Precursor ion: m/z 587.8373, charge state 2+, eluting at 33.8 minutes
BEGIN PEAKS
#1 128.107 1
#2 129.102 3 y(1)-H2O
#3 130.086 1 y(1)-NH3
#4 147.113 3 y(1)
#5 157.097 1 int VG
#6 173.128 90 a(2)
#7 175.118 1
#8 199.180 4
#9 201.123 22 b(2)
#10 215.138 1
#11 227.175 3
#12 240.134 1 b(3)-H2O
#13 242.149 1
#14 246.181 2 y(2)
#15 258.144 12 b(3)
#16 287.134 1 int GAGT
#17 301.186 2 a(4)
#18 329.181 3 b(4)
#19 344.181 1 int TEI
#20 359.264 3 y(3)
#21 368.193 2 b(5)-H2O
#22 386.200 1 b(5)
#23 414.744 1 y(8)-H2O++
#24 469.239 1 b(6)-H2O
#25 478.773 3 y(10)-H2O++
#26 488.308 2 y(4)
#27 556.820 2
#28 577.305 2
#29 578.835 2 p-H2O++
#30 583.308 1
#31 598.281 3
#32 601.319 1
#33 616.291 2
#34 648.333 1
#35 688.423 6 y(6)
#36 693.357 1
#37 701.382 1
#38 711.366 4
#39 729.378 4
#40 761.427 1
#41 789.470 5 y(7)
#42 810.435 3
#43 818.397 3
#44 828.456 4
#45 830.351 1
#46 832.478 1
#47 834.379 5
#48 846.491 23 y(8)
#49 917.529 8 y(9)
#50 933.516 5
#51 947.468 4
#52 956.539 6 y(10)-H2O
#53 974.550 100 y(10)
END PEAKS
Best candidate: TVGAGTVTEIVK
Certainty: 99%
Also possible: none
Mods: none; Monoisotopic mass: 1173.6605 Da; Matched intensity: 83%; Cleavages seen: 9 of 11; Neutral mass: 1173.660 Da

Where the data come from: The peptides come from proteins digested with trypsin. Precursors were fragmented using HCD; instrument: LTQ Orbitrap Elite.